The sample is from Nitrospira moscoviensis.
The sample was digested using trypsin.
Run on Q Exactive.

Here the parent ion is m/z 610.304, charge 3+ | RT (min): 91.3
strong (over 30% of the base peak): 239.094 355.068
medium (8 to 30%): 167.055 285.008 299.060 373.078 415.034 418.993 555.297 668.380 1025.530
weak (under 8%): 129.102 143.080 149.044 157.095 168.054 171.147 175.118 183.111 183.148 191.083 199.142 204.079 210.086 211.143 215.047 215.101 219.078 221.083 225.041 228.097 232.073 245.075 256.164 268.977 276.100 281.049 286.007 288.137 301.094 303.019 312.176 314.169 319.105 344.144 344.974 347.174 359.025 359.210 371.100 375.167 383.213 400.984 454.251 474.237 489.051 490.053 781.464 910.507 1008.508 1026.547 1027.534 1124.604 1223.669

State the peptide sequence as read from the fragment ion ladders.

The precursor m/z of 610.304 at charge 3+ translates to a neutral mass of 1827.890 Da.

Reading the y ions from the C-terminus, with water plus a proton (19.018) as the start:
y1 175.118: +156.100 = R
y2 312.176: +137.058 = H
y3 383.213: +71.037 = A
y4 454.251: +71.038 = A
y5 555.297: +101.046 = T
y6 668.380: +113.083 = L/I
y7 781.464: +113.084 = L/I
y8 910.507: +129.043 = E
y9 1025.530: +115.023 = D
y10 1124.604: +99.074 = V
y11 1223.669: +99.065 = V
From the last y ion to the whole peptide (MH+): 605.23 = a stretch that the mass alone does not identify

b series (read from the N-terminus; start 1.007, a proton):
b2 232.073: +231.066 = a gap that may be A + C(+57.02) (this step gives no order)
b3 319.105: +87.032 = S

b 319.105 plus y 1223.669 differs from the neutral mass plus two protons by 287.13 = a gap that may be M + R, or T + W (this step gives no order)

Together the steps give [231.066 Da]S[287.13 Da]VVDELLTAAHR, with each open stretch written as its mass. L stands for leucine or isoleucine, which have the same mass.

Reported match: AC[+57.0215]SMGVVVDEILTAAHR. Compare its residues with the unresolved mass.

- AC[+57.0215]: calculated 231.068, observed 231.066
- MGV: calculated 287.130, observed 287.13
Its calculated mass is 1827.897 Da, and the precursor gives 1827.890.

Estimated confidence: 0.99
Annotation:
  175.118 y1
  312.176 y2
  383.213 y3
  454.251 y4
  555.297 y5
  668.380 y6
  781.464 y7
  910.507 y8
  1025.530 y9
  1124.604 y10
  1223.669 y11
  232.073 b2
  319.105 b3
  1008.508 y9-NH3
  301.094 b3-H2O
  204.079 a2
  256.164 int. GVV
  276.100 int. SMG
  288.137 int. MGV
  314.169 int. VVD
  344.144 int. VDE
  375.167 int. SMGV